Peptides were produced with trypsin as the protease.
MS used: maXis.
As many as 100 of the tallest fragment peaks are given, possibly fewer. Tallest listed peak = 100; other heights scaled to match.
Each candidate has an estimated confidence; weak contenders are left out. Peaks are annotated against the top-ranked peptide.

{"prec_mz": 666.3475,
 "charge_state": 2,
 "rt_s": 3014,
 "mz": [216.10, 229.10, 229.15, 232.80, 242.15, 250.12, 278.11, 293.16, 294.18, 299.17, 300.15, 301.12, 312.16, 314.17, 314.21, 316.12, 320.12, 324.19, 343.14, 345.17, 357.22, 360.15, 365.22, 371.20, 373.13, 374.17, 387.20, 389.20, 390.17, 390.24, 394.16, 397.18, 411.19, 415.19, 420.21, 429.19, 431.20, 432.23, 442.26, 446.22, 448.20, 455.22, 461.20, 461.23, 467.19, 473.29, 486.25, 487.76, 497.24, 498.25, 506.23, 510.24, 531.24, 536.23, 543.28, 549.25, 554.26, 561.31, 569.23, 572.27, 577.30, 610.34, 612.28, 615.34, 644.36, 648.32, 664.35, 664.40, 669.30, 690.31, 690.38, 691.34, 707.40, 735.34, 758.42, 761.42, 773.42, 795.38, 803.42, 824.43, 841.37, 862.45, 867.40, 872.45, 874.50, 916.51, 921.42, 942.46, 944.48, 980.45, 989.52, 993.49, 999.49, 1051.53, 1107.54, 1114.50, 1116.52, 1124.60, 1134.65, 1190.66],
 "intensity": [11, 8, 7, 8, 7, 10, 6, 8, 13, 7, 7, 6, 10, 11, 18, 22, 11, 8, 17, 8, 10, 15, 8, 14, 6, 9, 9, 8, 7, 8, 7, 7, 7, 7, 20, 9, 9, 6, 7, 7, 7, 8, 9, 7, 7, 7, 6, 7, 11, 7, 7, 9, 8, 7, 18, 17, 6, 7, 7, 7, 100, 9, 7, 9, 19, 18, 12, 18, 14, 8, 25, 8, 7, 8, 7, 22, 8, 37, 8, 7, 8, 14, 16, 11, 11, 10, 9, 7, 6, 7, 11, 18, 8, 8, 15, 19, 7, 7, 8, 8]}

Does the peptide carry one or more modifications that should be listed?
No modification to report.

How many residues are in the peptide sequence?
It has 13 residues.

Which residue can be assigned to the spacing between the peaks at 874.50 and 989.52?
With a residue mass of 115.03, aspartate (D) matches the gap of 115.02.

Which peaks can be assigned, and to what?
m/z 365.22: y(3) +FAK
m/z 577.30: y(5) +PD
m/z 690.38: y(6) +I
m/z 761.42: y(7) +A
m/z 874.50: y(8) +L
m/z 989.52: y(9) +D

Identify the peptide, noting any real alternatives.
1) AAAEDLAIPDFAK | 99%